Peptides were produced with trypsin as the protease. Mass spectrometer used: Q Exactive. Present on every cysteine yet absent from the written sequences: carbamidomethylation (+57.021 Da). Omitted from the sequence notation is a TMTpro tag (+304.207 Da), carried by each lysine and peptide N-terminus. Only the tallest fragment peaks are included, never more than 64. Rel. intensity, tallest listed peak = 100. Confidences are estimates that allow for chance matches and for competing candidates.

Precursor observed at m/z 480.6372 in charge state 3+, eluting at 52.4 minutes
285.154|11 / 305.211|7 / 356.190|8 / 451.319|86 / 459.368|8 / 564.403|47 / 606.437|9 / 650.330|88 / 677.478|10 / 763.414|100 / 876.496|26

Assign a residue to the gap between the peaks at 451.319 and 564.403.
They sit 113.084 apart, and that matches leucine or isoleucine (L/I) (residue mass 113.084).

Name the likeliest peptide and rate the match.
TEDIIIK - fairly confident, 90%

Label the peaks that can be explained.
cleaved tag = 305.211, y1 = 451.319, y2 = 564.403, b3 = 650.330, b4 = 763.414, b5 = 876.496

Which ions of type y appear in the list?
y1 and y2.

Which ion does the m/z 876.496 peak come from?
Ion: b5. m/z: 876.496. Corresponds to the first 5 residues (TEDII), charge 1+.

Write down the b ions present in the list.
b3, b4 and b5.

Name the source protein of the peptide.
Leucine--tRNA ligase, cytoplasmic (LARS1, Q9P2J5), residues 131 to 137; number of other genes with the same peptide: 1.